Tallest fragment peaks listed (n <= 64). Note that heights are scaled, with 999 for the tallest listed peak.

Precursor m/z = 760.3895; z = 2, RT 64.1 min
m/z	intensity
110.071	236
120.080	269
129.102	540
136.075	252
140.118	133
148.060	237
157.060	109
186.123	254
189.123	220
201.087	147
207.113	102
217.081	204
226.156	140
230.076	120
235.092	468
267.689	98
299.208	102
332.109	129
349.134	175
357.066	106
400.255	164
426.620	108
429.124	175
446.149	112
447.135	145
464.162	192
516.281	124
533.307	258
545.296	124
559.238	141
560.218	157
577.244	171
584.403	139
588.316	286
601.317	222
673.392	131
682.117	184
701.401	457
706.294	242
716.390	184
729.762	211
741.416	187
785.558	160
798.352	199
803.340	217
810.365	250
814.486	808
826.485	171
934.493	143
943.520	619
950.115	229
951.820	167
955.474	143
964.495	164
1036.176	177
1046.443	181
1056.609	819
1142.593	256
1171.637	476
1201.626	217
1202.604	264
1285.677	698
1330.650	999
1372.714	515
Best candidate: GKITGMLLEIDNSE
Est. probability: 99%
Not ruled out: none
Modified residues: none
Molecular formula: C64H110N16O24S
Theoretical neutral mass: 1518.7600 Da
Cleavages seen: 11 of 13
Measured neutral mass: 1518.764 Da
Stretches of unproven order: G1-K2, G5-M6
Identified fragments: y1 at 148.060, b2 at 186.123, y2-H2O at 217.081, internal DN at 230.076, y2 at 235.092, b3 at 299.208, y3-NH3 at 332.109, y3 at 349.134, b4 at 400.255, y4-H2O at 446.149, y4-NH3 at 447.135, y4 at 464.162, y5-H2O at 559.238, y5-NH3 at 560.218, y5 at 577.244, b6 at 588.316, b7 at 701.401, y6 at 706.294, b8 at 814.486, b9 at 943.520, b10 at 1056.609, b11 at 1171.637, b12 at 1285.677, b13 at 1372.714

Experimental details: Sample source (organism): Bos taurus. The peptides went into the measurement without being digested by a protease.